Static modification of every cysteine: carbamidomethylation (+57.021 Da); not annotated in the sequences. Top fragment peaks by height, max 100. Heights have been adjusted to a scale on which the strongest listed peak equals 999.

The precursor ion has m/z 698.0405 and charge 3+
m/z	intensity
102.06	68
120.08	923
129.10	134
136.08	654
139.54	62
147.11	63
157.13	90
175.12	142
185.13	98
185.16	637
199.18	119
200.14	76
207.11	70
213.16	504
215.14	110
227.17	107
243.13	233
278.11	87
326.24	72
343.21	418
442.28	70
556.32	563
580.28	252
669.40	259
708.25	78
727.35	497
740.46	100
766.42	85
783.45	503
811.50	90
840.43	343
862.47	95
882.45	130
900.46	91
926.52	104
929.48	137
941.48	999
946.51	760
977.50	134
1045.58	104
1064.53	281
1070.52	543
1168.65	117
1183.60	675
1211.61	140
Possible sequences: {"EIKEAIESFVYNLNVPAR": "99%"}
PTMs: none
Chemical formula: C95H150N24O29
Monoisotopic mass: 2091.1001 Da
Precursor mass error: -0.2 ppm
Backbone bonds with an ion: 10 of 17
Protein: Anaerobic ribonucleoside-triphosphate reductase (nrdD, B9L713)
Location: 244-261
Measured neutral mass: 2091.100 Da
Residues whose order the peaks leave open: E1-I2, K3-S8, P16-A17
What each peak is: 102.06 a1 | 120.08 imm. F | 136.08 imm. Y | 157.13 int(AI-CO) | 175.12 y1 | 185.13 int(AI) | 215.14 a2 | 243.13 b2 | 278.11 int(YN) | 343.21 y3 | 442.28 y4 | 556.32 y5 | 669.40 y6 | 766.42 y7-NH3 | 783.45 y7 | 882.45 b8-H2O | 900.46 b8 | 929.48 y8-NH3 | 946.51 y8 | 1045.58 y9

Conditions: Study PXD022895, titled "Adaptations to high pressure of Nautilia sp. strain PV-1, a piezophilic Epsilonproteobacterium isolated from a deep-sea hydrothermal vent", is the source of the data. Source species: Nautilia sp. PV-1. Conditions of this sample: strain: PV-1; material: cells; genome: NZ_CP026530. Cleavage enzyme: trypsin. Analysis was carried out on Q Exactive HF.